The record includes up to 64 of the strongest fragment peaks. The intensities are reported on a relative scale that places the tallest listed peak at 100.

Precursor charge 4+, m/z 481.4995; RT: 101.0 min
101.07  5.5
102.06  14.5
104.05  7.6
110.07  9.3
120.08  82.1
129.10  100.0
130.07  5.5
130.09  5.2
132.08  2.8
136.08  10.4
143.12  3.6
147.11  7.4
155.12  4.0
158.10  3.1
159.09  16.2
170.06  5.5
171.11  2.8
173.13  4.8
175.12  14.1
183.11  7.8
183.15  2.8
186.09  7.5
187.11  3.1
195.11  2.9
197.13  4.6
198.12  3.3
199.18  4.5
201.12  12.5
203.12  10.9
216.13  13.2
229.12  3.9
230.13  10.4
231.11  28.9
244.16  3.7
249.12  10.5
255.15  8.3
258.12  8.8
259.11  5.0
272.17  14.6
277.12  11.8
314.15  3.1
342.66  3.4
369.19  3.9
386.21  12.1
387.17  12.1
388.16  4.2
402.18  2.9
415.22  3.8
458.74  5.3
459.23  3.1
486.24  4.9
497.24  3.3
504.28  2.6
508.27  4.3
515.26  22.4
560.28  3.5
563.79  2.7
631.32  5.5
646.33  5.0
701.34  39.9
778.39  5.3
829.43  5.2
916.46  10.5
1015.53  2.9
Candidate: QFEVKFEVSKWENPR
Probability correct: 99%
Also possible: none
Modified residues: none
Calculated monoisotopic mass: 1921.9686 Da
Error: +0.1 ppm
Explained intensity: 57%
Protein: 2'-5'-oligoadenylate synthase 3 (OAS3, Q9Y6K5)
Order not fixed by the main ion series: Q1-K5, F6-E7
Annotation: F immonium = 120.08, y5 = 701.34, y4 = 515.26, W immonium = 159.09, y2 = 272.17, E immonium = 102.06, y1 = 175.12, internal SK = 216.13, internal EV-CO = 201.12, y3 = 386.21, b3-H2O = 387.17, internal FE = 277.12, y7 = 916.46, internal FE-CO = 249.12, b2-H2O = 258.12, y2-NH3 = 255.15, a1 = 101.07, y7²⁺ = 458.74, y6 = 829.43, b2-NH3 = 259.11, y10²⁺ = 646.33, b4-H2O = 486.24, y8²⁺ = 508.27, internal EV = 229.12, y3-NH3 = 369.19, y6²⁺ = 415.22, y5-NH3²⁺ = 342.66, y4-H2O = 497.24, internal SK-H2O = 198.12, internal VS = 187.11, y8 = 1015.53, y9-H2O²⁺ = 563.79, internal FEVK = 504.28

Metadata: The sample was obtained from Homo sapiens. Sample details: material: peripheral blood mononuclear cells; treatment: inflammatory stimulation; extract: nuclear proteins; method: Q Exactive LC-MS/MS. The proteins underwent trypsin digestion. Fragmentation technique: HCD.